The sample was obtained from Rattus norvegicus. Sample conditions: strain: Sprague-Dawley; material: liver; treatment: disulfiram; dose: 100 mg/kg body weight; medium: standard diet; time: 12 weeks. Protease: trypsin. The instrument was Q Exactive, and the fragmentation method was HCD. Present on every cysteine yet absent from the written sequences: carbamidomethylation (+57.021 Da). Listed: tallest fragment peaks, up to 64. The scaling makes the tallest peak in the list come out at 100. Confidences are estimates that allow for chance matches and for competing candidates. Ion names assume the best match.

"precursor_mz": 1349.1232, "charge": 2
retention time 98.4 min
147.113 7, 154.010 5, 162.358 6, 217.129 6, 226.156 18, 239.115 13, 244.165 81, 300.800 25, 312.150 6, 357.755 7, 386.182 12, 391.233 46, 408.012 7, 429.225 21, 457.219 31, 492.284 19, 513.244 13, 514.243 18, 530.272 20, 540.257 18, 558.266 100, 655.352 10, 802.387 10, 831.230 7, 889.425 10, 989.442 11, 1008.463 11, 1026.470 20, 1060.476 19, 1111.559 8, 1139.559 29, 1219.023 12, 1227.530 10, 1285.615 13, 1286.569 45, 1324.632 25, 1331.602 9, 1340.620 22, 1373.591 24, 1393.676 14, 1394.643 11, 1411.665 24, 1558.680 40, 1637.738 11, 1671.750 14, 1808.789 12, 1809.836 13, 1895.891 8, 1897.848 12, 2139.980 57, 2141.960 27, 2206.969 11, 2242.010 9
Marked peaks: 147.113 = y1; 244.165 = y2; 391.233 = y3; 492.284 = y4; 655.352 = y5; 989.442 = y8; 1060.476 = y9; 1286.569 = y11; 1373.591 = y12; 1558.680 = y14; 1671.750 = y15; 1895.891 = y17; 2139.980 = y19; 457.219 = b4; 558.266 = b5; 802.387 = b7; 889.425 = b8; 1026.470 = b9; 1139.559 = b10; 1324.632 = b12; 1411.665 = b13; 1227.530 = b22 2+; 226.156 = y2-H2O; 540.257 = b5-H2O; 1008.463 = b9-H2O; 1393.676 = b13-H2O; 1394.643 = b13-NH3; 1219.023 = b22-NH3 2+; 429.225 = a4; 530.272 = a5; 1111.559 = a10; 1340.620 = prec-NH3 2+; 239.115 = internal HT; 386.182 = internal TFH
Assignment: ATFHTPFSHLGQSPEACSSYTFPK
Estimated confidence: firm
Runners-up: none close
Chemical formula: C122H173N31O37S
Mass error: -0.4 ppm
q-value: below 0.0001
Protein match: Enoyl-CoA delta isomerase 2 (Eci2, Q5XIC0)
Species: Rattus norvegicus